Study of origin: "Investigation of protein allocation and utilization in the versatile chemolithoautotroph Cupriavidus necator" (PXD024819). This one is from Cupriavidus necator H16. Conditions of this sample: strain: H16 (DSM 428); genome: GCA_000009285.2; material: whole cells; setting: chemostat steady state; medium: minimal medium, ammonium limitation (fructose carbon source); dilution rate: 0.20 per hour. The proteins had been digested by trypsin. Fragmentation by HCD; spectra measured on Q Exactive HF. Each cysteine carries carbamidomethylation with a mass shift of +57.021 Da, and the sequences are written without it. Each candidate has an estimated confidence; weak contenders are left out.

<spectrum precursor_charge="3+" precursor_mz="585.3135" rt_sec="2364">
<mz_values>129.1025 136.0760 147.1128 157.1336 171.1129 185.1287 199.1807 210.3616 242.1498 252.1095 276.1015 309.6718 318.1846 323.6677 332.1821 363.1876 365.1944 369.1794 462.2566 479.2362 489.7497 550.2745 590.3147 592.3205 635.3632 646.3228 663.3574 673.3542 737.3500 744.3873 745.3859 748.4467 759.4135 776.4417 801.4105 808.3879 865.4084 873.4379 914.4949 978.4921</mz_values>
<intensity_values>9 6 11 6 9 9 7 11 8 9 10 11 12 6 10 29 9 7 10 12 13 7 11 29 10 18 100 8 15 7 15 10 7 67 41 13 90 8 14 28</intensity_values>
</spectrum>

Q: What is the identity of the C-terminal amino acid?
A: K, lysine.

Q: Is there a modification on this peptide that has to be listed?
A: Yes, it carries oxidation on M12.

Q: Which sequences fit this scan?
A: GGHINLAILGAM(ox)QVSEK - 0.99

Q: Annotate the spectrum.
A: 129.1025 (y1-H2O+) | 147.1128 (y1+) | 157.1336 (int LA-CO) | 171.1129 (int LG) | 185.1287 (int LA) | 242.1498 (int LGA) | 252.1095 (b3+) | 276.1015 (int M(ox)Q) | 323.6677 (b7-NH3++) | 332.1821 (b7++) | 363.1876 (y3+) | 365.1944 (b4+) | 369.1794 (y6++) | 462.2566 (y4+) | 479.2362 (b5+) | 489.7497 (y9++) | 590.3147 (y5+) | 592.3205 (b6+) | 635.3632 (a7+) | 663.3574 (b7+) | 673.3542 (y6-CH4SO+) | 737.3500 (y6+) | 744.3873 (y7-CH4SO+) | 748.4467 (a8+) | 759.4135 (b8-NH3+) | 776.4417 (b8+) | 801.4105 (y8-CH4SO+) | 808.3879 (y7+) | 865.4084 (y8+) | 914.4949 (y9-CH4SO+) | 978.4921 (y9+)

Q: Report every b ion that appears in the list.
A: b3, b4, b5, b6, b7 and b8.

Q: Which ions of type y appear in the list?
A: y1, y3, y4, y5, y6, y7, y8 and y9.